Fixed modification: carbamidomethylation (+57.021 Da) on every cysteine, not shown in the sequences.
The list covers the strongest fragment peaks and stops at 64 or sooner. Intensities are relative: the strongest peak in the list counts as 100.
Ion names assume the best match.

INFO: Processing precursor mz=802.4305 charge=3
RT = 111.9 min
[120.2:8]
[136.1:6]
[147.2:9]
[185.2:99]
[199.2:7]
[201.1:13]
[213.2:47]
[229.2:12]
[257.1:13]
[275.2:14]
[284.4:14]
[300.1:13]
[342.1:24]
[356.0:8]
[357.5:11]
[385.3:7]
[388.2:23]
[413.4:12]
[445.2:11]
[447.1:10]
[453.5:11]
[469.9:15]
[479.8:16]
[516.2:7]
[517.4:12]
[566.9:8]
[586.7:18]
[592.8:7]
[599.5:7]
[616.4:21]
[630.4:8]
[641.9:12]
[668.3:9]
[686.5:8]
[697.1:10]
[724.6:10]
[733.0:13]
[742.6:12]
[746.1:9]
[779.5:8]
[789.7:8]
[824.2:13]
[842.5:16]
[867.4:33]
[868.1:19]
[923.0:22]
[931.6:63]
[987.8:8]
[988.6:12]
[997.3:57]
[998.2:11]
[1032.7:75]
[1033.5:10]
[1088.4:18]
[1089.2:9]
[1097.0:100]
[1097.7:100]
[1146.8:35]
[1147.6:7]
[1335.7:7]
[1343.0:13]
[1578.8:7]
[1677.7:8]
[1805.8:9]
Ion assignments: {"136.1": "imm(Y)", "147.2": "y1", "185.2": "a2", "213.2": "b2", "257.1": "y2-H2O", "275.2": "y2", "342.1": "b3", "385.3": "a4", "388.2": "y3", "413.4": "b4", "517.4": "y4", "616.4": "y5", "742.6": "y12++", "824.2": "y13++", "842.5": "y7", "867.4": "y14++", "931.6": "y15++", "997.3": "y16++", "1032.7": "y17++", "1097.0": "y18++", "1146.8": "y19++"}
Candidate: IVEAMQSYINREEIIVEIQK, secure
Calculated monoisotopic mass: 2404.2672 Da; Precursor error: +1.0 ppm; Bond coverage: 14 of 19; Source protein: Apolipoprotein Bb, tandem duplicate 1 isoform X1 (apobb.1, A0A8M2B7H0); Location: 1953-1972; Order not fixed by the main ion series: I9-E13

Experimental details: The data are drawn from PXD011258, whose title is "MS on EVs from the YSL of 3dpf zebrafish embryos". Species: Danio rerio. The sample: material: extracellular vesicles. Protein digestion was performed with trypsin. Peptides were fragmented with HCD and the spectra were recorded on LTQ Orbitrap. Low-resolution MS/MS; allow 0.5 m/z on fragment masses.